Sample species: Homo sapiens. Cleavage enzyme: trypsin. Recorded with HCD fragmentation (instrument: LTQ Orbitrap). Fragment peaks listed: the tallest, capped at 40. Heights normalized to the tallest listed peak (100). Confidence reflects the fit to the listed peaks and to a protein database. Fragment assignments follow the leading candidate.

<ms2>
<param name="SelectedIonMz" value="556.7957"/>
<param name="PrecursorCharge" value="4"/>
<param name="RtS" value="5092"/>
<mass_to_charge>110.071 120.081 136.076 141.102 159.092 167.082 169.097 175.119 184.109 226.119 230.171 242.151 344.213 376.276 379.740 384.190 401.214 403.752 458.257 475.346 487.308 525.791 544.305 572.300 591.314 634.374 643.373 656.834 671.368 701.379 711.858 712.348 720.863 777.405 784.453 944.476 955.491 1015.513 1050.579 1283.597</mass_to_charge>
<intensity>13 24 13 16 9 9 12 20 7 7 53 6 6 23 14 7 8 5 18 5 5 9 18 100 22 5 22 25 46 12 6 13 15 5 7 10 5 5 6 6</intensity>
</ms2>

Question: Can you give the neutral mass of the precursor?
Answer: Applying (m/z − 1.00728) × 4 yields 2223.154 Da.

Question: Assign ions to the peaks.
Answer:
| m/z | ion |
|---|---|
| 175.119 | y(1)+ +R |
| 401.214 | y(3)+ +PE |
| 379.740 | y(4)++ +K(tmt) |
| 1050.579 | y(6)+ +YE |
| 525.791 | y(6)++ |
| 591.314 | y(7)++ +M |
| 656.834 | y(8)++ +M |
| 720.863 | y(9)++ +Q |
| 777.405 | y(10)++ +L |
| 344.213 | b(1)+ +(tmt)-N |
| 458.257 | b(3)+ +GG |
| 572.300 | b(4)+ +N |
| 671.368 | b(5)+ +V |
| 784.453 | b(6)+ +L |
| 384.190 | y(3)-NH3+ |
| 711.858 | y(9)-H2O++ |
| 712.348 | y(9)-NH3++ |
| 544.305 | a(4)+ |
| 643.373 | a(5)+ |
| 242.151 | int(LQ) |
| 487.308 | int(EK(tmt)) |
| 136.076 | imm. Y |
| 230.171 | whole tag |

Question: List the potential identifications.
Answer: (tmt)-NGGNVLQMMYEK(tmt)PER (confident)

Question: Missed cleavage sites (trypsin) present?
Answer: Missed sites: 0.

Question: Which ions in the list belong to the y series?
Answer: y1, y3, y4, y6, y7, y8, y9 and y10.

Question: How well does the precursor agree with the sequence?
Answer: Compared with the calculated m/z (556.7959), the error amounts to -0.4 ppm.